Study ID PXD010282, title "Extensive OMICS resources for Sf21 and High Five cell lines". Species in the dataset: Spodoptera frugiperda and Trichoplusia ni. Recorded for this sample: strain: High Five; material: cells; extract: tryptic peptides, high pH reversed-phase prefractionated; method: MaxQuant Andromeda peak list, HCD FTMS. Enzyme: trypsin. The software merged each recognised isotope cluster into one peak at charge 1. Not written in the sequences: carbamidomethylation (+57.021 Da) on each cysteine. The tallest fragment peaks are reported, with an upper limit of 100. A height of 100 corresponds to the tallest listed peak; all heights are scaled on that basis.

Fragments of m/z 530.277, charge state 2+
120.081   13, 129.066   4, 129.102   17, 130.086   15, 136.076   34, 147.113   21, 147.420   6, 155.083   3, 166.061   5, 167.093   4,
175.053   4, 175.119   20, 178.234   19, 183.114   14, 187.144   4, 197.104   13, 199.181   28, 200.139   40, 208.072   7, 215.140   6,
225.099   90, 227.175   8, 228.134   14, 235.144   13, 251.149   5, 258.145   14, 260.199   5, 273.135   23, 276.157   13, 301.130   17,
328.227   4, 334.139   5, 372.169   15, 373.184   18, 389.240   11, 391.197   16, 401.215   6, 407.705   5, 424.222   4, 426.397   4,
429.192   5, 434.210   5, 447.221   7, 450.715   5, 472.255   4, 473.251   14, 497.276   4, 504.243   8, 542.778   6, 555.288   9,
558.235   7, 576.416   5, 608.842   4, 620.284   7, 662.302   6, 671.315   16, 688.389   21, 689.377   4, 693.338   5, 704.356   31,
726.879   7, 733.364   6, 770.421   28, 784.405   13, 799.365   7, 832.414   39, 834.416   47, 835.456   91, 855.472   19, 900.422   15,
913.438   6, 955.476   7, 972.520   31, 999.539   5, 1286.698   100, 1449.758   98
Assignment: SHFGEILEK
Est. probability: 99%
Molecular formula: C48H74N12O15; Monoisotopic mass: 1058.5397 Da; Bonds covered: 8 of 8; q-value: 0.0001; Measured neutral mass: 1058.539 Da; Residues the ladder does not order: none
Assignments: 120.081 immonium F, 129.102 y1-H2O, 130.086 y1-NH3, 147.113 y1, 197.104 a2, 225.099 b2, 258.145 y2-H2O, 276.157 y2, 334.139 int FGE, 372.169 b3, 389.240 y3, 429.192 b4, 558.235 b5, 671.315 b6, 688.389 y6, 784.405 b7, 835.456 y7, 913.438 b8, 955.476 y8-NH3, 972.520 y8